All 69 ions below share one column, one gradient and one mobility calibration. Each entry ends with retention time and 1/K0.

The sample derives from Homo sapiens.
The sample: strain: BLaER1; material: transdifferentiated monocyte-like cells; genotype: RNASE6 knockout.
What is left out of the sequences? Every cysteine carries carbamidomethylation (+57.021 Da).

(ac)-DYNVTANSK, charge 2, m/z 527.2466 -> 1/K0 0.849, RT 18.9 min
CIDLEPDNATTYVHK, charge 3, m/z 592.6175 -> 1/K0 0.867, RT 45.2 min
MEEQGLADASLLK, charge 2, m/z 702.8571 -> 1/K0 0.995, RT 55.3 min
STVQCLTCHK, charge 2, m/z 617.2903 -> 1/K0 0.926, RT 8.9 min
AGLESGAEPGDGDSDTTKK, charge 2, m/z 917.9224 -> 1/K0 1.122, RT 9.9 min
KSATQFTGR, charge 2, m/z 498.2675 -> 1/K0 0.836, RT 6.1 min
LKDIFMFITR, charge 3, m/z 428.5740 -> 1/K0 0.759, RT 75.0 min
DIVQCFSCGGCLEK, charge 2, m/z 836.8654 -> 1/K0 1.049, RT 60.3 min
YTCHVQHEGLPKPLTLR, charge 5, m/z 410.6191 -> 1/K0 0.762, RT 32.8 min
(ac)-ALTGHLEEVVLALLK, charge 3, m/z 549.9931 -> 1/K0 0.829, RT 94.9 min
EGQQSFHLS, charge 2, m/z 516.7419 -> 1/K0 0.837, RT 23.3 min
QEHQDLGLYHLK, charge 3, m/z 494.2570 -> 1/K0 0.790, RT 26.8 min
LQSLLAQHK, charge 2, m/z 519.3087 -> 1/K0 0.879, RT 15.7 min
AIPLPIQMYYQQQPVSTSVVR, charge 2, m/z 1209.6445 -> 1/K0 1.253, RT 83.0 min
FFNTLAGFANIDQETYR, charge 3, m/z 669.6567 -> 1/K0 0.852, RT 82.5 min
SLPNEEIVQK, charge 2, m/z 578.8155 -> 1/K0 0.886, RT 28.1 min
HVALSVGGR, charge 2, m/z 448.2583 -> 1/K0 0.813, RT 11.1 min
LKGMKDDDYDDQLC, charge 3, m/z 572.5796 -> 1/K0 0.787, RT 29.0 min
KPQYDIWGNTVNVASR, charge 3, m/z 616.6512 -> 1/K0 0.830, RT 54.8 min
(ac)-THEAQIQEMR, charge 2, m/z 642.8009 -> 1/K0 0.929, RT 18.7 min
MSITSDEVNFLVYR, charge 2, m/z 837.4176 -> 1/K0 1.069, RT 78.8 min
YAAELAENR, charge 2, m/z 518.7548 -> 1/K0 0.839, RT 15.7 min
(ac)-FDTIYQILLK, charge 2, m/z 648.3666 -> 1/K0 0.945, RT 94.5 min
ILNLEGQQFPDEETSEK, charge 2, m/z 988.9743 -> 1/K0 1.141, RT 60.5 min
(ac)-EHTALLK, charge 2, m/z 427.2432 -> 1/K0 0.799, RT 14.6 min
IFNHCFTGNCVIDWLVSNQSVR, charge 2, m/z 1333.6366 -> 1/K0 1.341, RT 85.7 min
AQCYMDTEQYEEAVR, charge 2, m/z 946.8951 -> 1/K0 1.096, RT 48.6 min
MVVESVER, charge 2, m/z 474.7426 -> 1/K0 0.802, RT 18.8 min
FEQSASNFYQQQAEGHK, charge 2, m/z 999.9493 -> 1/K0 1.151, RT 29.2 min
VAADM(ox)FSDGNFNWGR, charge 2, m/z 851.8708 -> 1/K0 1.036, RT 64.5 min
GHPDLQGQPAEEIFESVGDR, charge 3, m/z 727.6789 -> 1/K0 0.883, RT 68.2 min
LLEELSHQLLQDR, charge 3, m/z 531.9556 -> 1/K0 0.779, RT 69.6 min
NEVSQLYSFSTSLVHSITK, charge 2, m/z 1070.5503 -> 1/K0 1.346, RT 88.2 min
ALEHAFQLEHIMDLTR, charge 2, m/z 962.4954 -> 1/K0 1.157, RT 72.4 min
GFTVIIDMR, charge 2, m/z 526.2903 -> 1/K0 0.832, RT 60.0 min
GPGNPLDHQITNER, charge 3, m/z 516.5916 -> 1/K0 0.816, RT 23.9 min
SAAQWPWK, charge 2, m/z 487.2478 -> 1/K0 0.789, RT 47.7 min
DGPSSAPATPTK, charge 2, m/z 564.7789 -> 1/K0 0.855, RT 9.0 min
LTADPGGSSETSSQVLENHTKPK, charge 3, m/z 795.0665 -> 1/K0 0.987, RT 24.8 min
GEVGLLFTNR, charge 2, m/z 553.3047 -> 1/K0 0.904, RT 56.3 min
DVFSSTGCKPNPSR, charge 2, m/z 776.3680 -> 1/K0 1.019, RT 20.0 min
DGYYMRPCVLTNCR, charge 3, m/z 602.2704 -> 1/K0 0.822, RT 46.6 min
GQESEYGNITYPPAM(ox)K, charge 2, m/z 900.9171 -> 1/K0 1.069, RT 38.2 min
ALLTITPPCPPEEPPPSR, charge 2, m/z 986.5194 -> 1/K0 1.147, RT 68.7 min
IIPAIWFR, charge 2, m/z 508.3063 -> 1/K0 0.856, RT 77.2 min
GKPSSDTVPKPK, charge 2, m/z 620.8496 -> 1/K0 0.934, RT 5.9 min
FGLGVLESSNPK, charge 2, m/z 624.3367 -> 1/K0 0.934, RT 58.4 min
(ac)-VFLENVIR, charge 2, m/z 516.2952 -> 1/K0 0.868, RT 84.7 min
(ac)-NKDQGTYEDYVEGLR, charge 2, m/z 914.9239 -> 1/K0 1.080, RT 55.2 min
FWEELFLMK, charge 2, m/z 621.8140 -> 1/K0 0.928, RT 87.6 min
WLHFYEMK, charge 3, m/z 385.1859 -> 1/K0 0.721, RT 55.0 min
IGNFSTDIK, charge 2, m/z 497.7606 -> 1/K0 0.836, RT 31.1 min
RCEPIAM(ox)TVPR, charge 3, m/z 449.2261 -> 1/K0 0.714, RT 15.4 min
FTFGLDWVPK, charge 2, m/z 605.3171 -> 1/K0 0.902, RT 84.5 min
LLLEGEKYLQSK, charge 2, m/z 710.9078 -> 1/K0 1.019, RT 45.8 min
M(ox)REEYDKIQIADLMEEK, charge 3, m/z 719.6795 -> 1/K0 0.940, RT 59.5 min
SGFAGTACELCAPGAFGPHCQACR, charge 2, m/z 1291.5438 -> 1/K0 1.283, RT 56.3 min
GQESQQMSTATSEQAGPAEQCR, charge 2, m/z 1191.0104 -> 1/K0 1.228, RT 19.4 min
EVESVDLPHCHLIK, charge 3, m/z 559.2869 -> 1/K0 0.826, RT 39.9 min
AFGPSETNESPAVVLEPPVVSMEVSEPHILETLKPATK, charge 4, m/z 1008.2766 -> 1/K0 1.167, RT 85.8 min
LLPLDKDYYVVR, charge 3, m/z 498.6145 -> 1/K0 0.797, RT 60.4 min
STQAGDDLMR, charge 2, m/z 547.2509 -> 1/K0 0.855, RT 15.4 min
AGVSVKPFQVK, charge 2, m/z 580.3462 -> 1/K0 0.937, RT 29.4 min
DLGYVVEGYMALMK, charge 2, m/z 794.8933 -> 1/K0 1.040, RT 91.1 min
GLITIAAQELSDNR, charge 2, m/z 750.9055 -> 1/K0 1.050, RT 73.0 min
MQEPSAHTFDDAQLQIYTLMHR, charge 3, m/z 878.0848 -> 1/K0 1.083, RT 76.8 min
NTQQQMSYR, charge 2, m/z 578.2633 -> 1/K0 0.891, RT 8.4 min
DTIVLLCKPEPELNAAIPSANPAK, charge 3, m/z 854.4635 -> 1/K0 0.968, RT 73.5 min
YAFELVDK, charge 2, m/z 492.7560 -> 1/K0 0.815, RT 51.1 min